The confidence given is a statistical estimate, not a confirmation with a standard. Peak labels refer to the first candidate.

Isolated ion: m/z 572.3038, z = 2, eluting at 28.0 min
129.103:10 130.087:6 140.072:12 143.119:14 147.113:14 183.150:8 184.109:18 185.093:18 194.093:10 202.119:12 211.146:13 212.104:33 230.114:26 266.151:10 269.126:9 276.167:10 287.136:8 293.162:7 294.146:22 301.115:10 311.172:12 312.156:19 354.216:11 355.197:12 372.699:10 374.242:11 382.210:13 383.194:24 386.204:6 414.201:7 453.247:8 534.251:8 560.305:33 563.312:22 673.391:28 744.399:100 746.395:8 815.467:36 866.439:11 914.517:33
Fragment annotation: y2 at 276.17 | y4 at 534.25 | y6++ at 372.70 | b2 at 230.11 | b3 at 287.14 | b2-H2O at 212.10 | b3-H2O at 269.13 | b4-H2O at 382.21 | b4-NH3 at 383.19 | a2 at 202.12
Possible peptides:
1) QTGIPLEETR (confidence 0.99)
Modifications: none; Molecular formula: C48H82N14O18; Mass error: -0.1 ppm; Explained intensity: 23%; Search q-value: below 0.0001; Observed mass: 1142.593 Da; Residues whose order the peaks leave open: Q1-T2, P5-L6, T9-R10

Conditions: Enzyme: trypsin. Precursor fragmentation: HCD.